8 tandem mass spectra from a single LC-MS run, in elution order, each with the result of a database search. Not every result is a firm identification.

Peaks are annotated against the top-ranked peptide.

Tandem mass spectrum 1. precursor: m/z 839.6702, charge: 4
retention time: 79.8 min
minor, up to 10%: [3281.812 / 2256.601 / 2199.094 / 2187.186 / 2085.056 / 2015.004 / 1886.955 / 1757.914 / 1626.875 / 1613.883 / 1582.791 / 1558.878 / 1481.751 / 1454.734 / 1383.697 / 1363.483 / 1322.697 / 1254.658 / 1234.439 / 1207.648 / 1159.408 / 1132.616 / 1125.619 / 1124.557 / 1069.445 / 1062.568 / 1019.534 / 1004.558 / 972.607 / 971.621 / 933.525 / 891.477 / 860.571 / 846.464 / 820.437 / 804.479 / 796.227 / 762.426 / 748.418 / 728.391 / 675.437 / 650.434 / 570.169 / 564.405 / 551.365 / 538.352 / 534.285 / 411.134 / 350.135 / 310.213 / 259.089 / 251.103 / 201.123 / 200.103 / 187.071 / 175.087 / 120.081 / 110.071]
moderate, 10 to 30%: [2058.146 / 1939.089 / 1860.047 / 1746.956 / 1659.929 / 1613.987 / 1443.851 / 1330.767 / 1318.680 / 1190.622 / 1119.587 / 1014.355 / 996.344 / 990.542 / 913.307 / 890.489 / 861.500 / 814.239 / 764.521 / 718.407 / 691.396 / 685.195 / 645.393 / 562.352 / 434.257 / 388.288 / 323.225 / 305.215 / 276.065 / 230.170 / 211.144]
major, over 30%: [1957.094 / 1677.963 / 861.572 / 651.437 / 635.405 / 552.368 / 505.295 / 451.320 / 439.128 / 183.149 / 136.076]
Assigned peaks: 451.320 y1+, 552.368 y2+, 651.437 y3+, 764.521 y4+, 861.572 y5+, 276.065 b2+, 439.128 b3+, 570.169 b4+, 685.195 b5+, 814.239 b6+, 913.307 b7+, 1014.355 b8+, 1234.439 b10+, 1363.483 b11+, 971.621 y6-H2O+, 972.607 y6-NH3+, 796.227 b6-H2O+, 996.344 b8-H2O+, 1159.408 b9-H2O+, 411.134 a3+, 310.213 internal PIV, 350.135 internal YGE, 675.437 internal LEK[TMTpro], 691.396 internal EK[TMTpro]E, 804.479 internal ELEK[TMTpro], 820.437 internal EK[TMTpro]EE, 136.076 immonium Y, 305.215 tag ion
Match: C[Carbamidomethyl]DYMDEVTYGELEK[TMTpro]EEAQPIVTK[TMTpro]
How sure: 99%
Precursor mass error: +0.6 ppm
Protein match: Heterogeneous nuclear ribonucleoprotein U-like protein 2 (Hnrnpul2, A6HZV0)
Stretches of unproven order: C1-D2, Y9-G10, L12-Q18

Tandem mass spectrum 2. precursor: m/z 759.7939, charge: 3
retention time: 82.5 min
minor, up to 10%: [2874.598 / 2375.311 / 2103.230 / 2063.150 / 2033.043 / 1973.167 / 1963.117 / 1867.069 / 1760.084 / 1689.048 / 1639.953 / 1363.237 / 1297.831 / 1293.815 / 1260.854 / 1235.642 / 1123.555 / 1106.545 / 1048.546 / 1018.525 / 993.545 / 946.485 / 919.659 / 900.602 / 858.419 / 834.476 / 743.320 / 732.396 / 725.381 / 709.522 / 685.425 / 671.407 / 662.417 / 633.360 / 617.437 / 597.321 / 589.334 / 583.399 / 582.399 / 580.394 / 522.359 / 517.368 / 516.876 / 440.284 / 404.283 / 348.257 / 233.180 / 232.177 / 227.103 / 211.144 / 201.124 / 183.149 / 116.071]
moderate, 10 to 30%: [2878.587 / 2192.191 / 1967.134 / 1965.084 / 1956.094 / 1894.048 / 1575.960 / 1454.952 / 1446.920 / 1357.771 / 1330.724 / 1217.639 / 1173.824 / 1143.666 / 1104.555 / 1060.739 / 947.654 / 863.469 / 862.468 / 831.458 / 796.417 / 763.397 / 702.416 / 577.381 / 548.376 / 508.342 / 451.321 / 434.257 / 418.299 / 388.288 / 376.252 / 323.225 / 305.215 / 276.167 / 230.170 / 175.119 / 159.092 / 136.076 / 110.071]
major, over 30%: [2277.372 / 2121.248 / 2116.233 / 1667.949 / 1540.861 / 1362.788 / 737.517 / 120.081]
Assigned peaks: 175.119 y1+, 276.167 y2+, 589.334 y5+, 702.416 y6+, 831.458 y7+, 946.485 y8+, 1104.555 y10+, 1217.639 y11+, 1330.724 y12+, 1540.861 y14+, 737.517 b1+, 947.654 b3+, 1060.739 b4+, 1173.824 b5+, 1260.854 b6+, 1446.920 b8+, 1575.960 b9+, 1689.048 b10+, 1760.084 b11+, 522.359 b4-NH3++, 709.522 a1+, 919.659 a3+, 2277.372 precursor+, 305.215 tag ion
Match: [TMTpro]-K[TMTpro]PLLLSADELALETR
How sure: 99%
Precursor mass error: -0.1 ppm
Protein match: Major facilitator superfamily domain-containing protein 4A (Mfsd4a, A0A0G2K6P5)
Stretches of unproven order: P2-L3, L12-E13

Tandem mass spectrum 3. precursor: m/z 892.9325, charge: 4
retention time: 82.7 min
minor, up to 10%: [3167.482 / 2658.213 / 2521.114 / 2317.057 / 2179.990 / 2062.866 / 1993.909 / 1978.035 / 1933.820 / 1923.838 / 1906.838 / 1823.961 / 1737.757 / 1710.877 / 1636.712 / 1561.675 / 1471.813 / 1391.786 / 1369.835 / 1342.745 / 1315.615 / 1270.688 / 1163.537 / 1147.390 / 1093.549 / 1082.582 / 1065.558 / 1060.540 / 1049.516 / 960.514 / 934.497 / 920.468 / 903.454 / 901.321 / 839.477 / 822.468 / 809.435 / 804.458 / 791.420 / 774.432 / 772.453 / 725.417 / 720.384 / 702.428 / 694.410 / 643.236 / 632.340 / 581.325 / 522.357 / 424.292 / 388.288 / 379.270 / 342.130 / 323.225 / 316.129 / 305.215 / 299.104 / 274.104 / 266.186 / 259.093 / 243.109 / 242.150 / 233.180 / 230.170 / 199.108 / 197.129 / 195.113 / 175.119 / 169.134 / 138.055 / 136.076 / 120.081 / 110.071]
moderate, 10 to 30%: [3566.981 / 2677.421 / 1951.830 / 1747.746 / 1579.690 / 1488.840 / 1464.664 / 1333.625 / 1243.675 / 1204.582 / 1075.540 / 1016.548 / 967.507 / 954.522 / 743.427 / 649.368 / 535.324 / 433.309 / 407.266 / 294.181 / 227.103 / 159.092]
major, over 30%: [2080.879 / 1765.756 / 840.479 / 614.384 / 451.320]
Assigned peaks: 451.320 y1+, 614.384 y2+, 743.427 y3+, 840.479 y4+, 954.522 y5+, 1082.582 y6+, 1391.786 y9+, 1488.840 y10+, 433.309 b1+, 774.432 b4+, 960.514 b5+, 1075.540 b6+, 1204.582 b7+, 1333.625 b8+, 1464.664 b9+, 1579.690 b10+, 1636.712 b11+, 1765.756 b12+, 1951.830 b13+, 2080.879 b14+, 725.417 y3-H2O+, 822.468 y4-H2O+, 1065.558 y6-NH3+, 1471.813 y10-NH3+, 1315.615 b8-H2O+, 1561.675 b10-H2O+, 1747.746 b12-H2O+, 1933.820 b13-H2O+, 2062.866 b14-H2O+, 1737.757 a12+, 1923.838 a13+, 169.134 internal PV-CO, 195.113 internal PP, 197.129 internal PV, 199.108 internal PE-CO, 227.103 internal PE, 242.150 internal IQ, 243.109 internal QN, 259.093 internal EE, 294.181 internal PPV, 316.129 internal EW, 342.130 internal PED, 407.266 internal PPVI, 535.324 internal PPVIQ, 643.236 internal PEDWD, 649.368 internal PPVIQN, 136.076 immonium Y, 159.092 immonium W, 305.215 tag ion
Match: [TMTpro]-KPEDWDEEMDGEWEPPVIQNPEYK[TMTpro]
How sure: 90%
Other candidates: K[TMTpro]PEDWDEEMDGEWEPPVIQNPEYK[TMTpro] (prob. 10%)
Precursor mass error: +0.2 ppm
Protein match: Calreticulin (Calr, P18418)
Stretches of unproven order: P2-D4, P16-I18

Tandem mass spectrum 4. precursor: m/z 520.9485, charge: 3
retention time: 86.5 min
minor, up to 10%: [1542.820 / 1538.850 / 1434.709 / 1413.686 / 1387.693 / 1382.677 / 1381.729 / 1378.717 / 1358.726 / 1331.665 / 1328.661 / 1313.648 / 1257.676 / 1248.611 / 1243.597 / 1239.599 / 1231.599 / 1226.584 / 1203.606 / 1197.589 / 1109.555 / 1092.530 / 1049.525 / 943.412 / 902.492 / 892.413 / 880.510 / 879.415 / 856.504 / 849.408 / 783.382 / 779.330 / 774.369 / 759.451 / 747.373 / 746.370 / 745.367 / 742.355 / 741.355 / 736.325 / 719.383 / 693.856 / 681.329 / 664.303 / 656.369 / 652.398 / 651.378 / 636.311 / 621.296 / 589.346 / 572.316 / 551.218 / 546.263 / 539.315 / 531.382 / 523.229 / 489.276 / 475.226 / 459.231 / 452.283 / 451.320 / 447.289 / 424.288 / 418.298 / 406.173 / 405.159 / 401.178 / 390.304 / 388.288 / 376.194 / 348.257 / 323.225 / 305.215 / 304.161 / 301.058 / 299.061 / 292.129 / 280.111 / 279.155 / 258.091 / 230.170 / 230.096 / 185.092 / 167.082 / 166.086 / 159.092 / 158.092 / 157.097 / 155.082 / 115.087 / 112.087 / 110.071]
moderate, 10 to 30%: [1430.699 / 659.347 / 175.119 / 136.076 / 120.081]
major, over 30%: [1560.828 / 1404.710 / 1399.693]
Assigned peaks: 175.119 y1+, 304.161 y2+, 475.226 y4+, 546.263 y5+, 659.347 y6+, 1109.555 y10+, 452.283 b1+, 539.315 b2+, 652.398 b3+, 902.492 b5+, 1257.676 b9+, 158.092 y1-NH3+, 401.178 y3-NH3+, 779.330 y7-NH3+, 892.413 y8-NH3+, 1092.530 y10-NH3+, 424.288 a1+, 1560.828 precursor+, 112.087 immonium R-NH3, 120.081 immonium F, 305.215 tag ion
Match: [TMTpro]-FSLIDLAGNER and a sodium ion in place of a proton (+21.982 Da), position not fixed by the fragments
How sure: 90%

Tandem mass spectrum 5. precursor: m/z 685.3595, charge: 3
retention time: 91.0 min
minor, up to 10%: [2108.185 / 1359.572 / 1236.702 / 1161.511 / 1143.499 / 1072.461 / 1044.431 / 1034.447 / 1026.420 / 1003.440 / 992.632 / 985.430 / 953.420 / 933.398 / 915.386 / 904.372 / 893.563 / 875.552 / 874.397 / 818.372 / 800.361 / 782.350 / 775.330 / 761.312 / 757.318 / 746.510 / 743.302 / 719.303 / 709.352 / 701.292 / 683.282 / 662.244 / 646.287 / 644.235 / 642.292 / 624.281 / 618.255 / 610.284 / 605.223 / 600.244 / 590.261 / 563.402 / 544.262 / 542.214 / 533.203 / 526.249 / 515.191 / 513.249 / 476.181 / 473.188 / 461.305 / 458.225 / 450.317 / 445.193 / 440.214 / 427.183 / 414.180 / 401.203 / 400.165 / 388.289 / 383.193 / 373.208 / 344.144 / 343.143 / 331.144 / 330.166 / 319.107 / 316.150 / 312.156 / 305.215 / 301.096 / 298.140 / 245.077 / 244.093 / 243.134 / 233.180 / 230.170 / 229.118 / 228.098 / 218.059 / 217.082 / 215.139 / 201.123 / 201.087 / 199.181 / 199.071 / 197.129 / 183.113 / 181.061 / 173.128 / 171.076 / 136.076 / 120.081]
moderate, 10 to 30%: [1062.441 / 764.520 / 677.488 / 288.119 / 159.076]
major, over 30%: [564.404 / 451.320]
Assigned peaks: 451.320 y1+, 564.404 y2+, 677.488 y3+, 764.520 y4+, 893.563 y5+, 992.632 y6+, 1236.702 y8+, 159.076 b2+, 288.119 b3+, 401.203 b4+, 458.225 b5+, 618.255 b6+, 719.303 b7+, 818.372 b8+, 933.398 b9+, 1062.441 b10+, 1161.511 b11+, 746.510 y4-H2O+, 875.552 y5-H2O+, 383.193 b4-H2O+, 440.214 b5-H2O+, 600.244 b6-H2O+, 701.292 b7-H2O+, 800.361 b8-H2O+, 915.386 b9-H2O+, 1044.431 b10-H2O+, 1143.499 b11-H2O+, 1359.572 b13-H2O+, 373.208 a4+, 590.261 a6+, 1034.447 a10+, 173.128 internal TV-CO, 183.113 internal TV-H2O, 199.071 internal ES-H2O, 201.087 internal AE, 201.123 internal TV, 215.139 internal EL-CO, 217.082 internal ES, 218.059 internal GC[Carbamidomethyl], 229.118 internal EV, 243.134 internal EL, 245.077 internal DE, 298.140 internal TVD-H2O, 301.096 internal GC[Carbamidomethyl]T-H2O, 312.156 internal ESL-H2O, 316.150 internal TVD, 319.107 internal GC[Carbamidomethyl]T, 330.166 internal ESL, 331.144 internal LGC[Carbamidomethyl], 344.144 internal VDE, 445.193 internal TVDE, 473.188 internal DEVE, 476.181 internal C[Carbamidomethyl]TVD, 305.215 tag ion
Match: SAELGC[Carbamidomethyl]TVDEVESLIK[TMTpro]
How sure: 99%
Precursor mass error: -0.3 ppm
Protein match: Spectrin beta chain, non-erythrocytic 2 (Sptbn2, Q9QWN8)
Stretches of unproven order: S1-A2

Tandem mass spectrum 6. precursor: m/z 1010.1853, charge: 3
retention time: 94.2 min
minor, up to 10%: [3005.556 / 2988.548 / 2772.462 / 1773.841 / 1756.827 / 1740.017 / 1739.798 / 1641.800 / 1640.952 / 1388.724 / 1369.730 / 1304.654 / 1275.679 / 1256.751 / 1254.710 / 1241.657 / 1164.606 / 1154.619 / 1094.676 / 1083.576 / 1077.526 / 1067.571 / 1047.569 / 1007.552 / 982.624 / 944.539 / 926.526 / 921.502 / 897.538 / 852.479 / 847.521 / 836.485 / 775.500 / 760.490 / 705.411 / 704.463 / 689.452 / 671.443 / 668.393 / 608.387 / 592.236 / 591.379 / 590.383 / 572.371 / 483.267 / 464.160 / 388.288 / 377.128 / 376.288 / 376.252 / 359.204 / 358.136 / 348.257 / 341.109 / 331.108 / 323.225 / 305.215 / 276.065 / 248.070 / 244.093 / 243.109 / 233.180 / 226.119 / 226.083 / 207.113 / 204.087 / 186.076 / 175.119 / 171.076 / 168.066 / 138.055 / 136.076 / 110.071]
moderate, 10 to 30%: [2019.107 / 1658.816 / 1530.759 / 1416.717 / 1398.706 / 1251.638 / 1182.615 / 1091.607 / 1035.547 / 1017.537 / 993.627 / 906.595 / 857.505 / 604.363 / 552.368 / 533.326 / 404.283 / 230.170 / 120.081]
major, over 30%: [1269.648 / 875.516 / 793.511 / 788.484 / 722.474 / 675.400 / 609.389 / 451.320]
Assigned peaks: 451.320 y1+, 552.368 y2+, 609.389 y3+, 722.474 y4+, 793.511 y5+, 906.595 y6+, 993.627 y7+, 1094.676 y8+, 1254.710 y9+, 1369.730 y10+, 404.283 b1+, 533.326 b2+, 604.363 b3+, 675.400 b4+, 788.484 b5+, 875.516 b6+, 1035.547 b7+, 1182.615 b8+, 1269.648 b9+, 1416.717 b10+, 1530.759 b11+, 1658.816 b12+, 1773.841 b13+, 591.379 y3-H2O+, 704.463 y4-H2O+, 775.500 y5-H2O+, 857.505 b6-H2O+, 1017.537 b7-H2O+, 1164.606 b8-H2O+, 1251.638 b9-H2O+, 1398.706 b10-H2O+, 1641.800 b12-NH3+, 1756.827 b13-NH3+, 376.288 a1+, 760.490 a5+, 847.521 a6+, 1007.552 a7+, 1154.619 a8+, 1241.657 a9+, 1388.724 a10+, 243.109 internal NQ, 244.093 internal QD, 248.070 internal SC[Carbamidomethyl], 276.065 internal DC[Carbamidomethyl], 358.136 internal NQD, 120.081 immonium F, 305.215 tag ion
Match: [TMTpro]-VEAALSC[Carbamidomethyl]FSFNQDC[Carbamidomethyl]TSLAIGTK[TMTpro] picked at isotope +1
How sure: 99%
Stretches of unproven order: none

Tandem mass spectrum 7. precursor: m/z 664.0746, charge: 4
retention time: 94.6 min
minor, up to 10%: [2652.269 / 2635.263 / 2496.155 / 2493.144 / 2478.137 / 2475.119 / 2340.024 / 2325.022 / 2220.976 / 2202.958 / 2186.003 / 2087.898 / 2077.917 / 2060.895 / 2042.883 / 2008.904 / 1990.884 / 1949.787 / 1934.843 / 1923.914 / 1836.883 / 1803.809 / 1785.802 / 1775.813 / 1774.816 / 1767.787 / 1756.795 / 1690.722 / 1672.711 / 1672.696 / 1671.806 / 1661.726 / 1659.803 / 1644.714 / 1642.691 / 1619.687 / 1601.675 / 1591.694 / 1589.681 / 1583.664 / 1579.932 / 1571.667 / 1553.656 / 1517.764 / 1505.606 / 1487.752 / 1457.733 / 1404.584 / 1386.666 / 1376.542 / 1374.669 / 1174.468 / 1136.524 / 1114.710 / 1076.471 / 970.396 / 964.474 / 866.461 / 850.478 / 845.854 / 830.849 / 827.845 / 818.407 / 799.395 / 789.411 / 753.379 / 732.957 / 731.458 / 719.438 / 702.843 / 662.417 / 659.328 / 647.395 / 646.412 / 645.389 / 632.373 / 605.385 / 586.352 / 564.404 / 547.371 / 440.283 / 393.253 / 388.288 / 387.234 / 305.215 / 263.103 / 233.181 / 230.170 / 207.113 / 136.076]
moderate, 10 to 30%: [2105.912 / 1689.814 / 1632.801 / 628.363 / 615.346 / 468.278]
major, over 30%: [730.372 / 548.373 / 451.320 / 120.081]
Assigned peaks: no ion series assigned
Match: not identified

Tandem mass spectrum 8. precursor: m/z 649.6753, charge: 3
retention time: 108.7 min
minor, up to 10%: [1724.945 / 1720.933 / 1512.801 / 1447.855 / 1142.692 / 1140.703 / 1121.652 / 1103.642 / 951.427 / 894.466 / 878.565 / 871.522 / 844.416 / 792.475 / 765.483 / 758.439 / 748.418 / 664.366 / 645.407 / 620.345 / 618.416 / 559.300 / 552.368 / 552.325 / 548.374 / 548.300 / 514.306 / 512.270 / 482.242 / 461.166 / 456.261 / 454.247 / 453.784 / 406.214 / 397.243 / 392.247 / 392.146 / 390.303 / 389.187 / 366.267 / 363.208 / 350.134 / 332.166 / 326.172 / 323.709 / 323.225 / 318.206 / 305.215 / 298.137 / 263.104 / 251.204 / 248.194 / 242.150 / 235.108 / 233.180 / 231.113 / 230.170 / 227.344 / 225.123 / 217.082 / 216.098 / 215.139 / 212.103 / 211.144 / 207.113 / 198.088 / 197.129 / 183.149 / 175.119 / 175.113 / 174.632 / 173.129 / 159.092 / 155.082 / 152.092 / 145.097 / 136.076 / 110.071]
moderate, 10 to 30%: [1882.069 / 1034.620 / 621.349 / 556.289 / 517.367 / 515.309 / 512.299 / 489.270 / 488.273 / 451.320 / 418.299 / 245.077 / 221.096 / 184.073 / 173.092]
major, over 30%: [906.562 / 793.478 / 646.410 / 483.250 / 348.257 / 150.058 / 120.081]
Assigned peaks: 150.058 y1+, 221.096 y2+, 418.299 b1+, 517.367 b2+, 646.410 b3+, 793.478 b4+, 906.562 b5+, 1034.620 b6+, 1121.652 b7+, 1512.801 b10+, 1103.642 b7-H2O+, 390.303 a1+, 618.416 a3+, 765.483 a4+, 878.565 a5+, 145.097 internal TA-CO, 155.082 internal TA-H2O, 173.092 internal TA, 197.129 internal IT-H2O, 198.088 internal QS-H2O, 207.113 internal SF-CO, 215.139 internal IT, 216.098 internal QS, 217.082 internal DE-CO, 235.108 internal SF, 242.150 internal LQ, 245.077 internal DE, 263.104 internal FD, 350.134 internal SFD, 392.146 internal FDE, 489.270 internal VEFL, 120.081 immonium F, 305.215 tag ion
Match: [TMTpro]-IVEFLQSFDEITAM
How sure: 99%
Precursor mass error: +0.5 ppm
Stretches of unproven order: F8-E10, I11-T12

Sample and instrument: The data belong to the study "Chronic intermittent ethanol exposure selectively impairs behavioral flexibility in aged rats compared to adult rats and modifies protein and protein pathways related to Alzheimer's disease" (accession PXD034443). Origin (species): Rattus norvegicus. Sample conditions: material: hippocampus; time: young adult (8 weeks old at start); tmt mix: ethanol gavage and water gavage rats; fraction: 10. Proteolysis was carried out with trypsin. Analysis was carried out on Q Exactive HF.